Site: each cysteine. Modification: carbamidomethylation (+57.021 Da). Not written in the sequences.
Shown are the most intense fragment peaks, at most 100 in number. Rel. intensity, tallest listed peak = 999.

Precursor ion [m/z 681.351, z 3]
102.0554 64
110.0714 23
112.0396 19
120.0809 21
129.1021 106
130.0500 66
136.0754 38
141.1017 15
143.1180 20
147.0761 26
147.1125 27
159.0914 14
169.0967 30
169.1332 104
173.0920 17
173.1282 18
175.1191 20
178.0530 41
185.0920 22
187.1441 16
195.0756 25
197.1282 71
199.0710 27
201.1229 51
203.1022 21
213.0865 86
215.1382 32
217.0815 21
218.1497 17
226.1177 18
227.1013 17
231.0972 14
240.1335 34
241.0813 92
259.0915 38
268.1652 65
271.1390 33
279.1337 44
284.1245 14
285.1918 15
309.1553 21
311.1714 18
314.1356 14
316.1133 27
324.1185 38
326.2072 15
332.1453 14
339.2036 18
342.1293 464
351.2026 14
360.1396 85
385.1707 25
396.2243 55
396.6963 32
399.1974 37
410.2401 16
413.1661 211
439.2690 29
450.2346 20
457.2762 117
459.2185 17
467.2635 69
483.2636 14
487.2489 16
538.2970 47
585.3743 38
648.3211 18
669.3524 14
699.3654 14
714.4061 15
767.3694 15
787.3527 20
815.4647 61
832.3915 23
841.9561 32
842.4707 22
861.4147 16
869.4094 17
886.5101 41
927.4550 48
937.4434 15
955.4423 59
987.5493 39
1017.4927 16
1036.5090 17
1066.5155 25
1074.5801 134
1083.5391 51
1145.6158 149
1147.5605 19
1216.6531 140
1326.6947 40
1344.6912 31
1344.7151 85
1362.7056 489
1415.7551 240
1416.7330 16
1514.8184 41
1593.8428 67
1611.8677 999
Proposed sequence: [Acetyl]-SETAPVAQAASTATEKPAAAK
Conf.: near certain
Mods: acetylation on the N-terminus
Theoretical neutral mass: 2041.0328 Da
Matched intensity: 67%
Bonds covered: 16 of 20
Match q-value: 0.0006
Organism: Mus musculus
Residues the ladder does not order: T12-A13, T14-E15, P17-A19
Peak annotations:
102.0554 → a1
129.1021 → y1-H2O
130.0500 → b1
141.1017 → int(AP-CO)
147.1125 → y1
169.0967 → int(AP)
169.1332 → int(PV-CO)
173.0920 → int(TA)
197.1282 → int(PV)
201.1229 → y2-NH3
218.1497 → y2
231.0972 → a2
240.1335 → int(PAA)
241.0813 → b2-H2O
259.0915 → b2
268.1652 → int(APV)
271.1390 → int(AQA)
311.1714 → int(PAAA)
332.1453 → a3
339.2036 → int(APVA)
342.1293 → b3-H2O
360.1396 → b3
396.2243 → int(PVAQ)
413.1661 → b4-H2O
457.2762 → y5
467.2635 → int(PVAQA)
538.2970 → int(PVAQAA)
585.3743 → y6
699.3654 → y15-H2O^2
815.4647 → y8
841.9561 → y18^2
987.5493 → y10
1074.5801 → y11
1145.6158 → y12
1216.6531 → y13
1326.6947 → y14-H2O
1344.7151 → y14
1415.7551 → y15
1514.8184 → y16
1611.8677 → y17

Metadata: Species of origin: Mus musculus. Note that the peptides were measured with no protease digestion. Run on Q Exactive.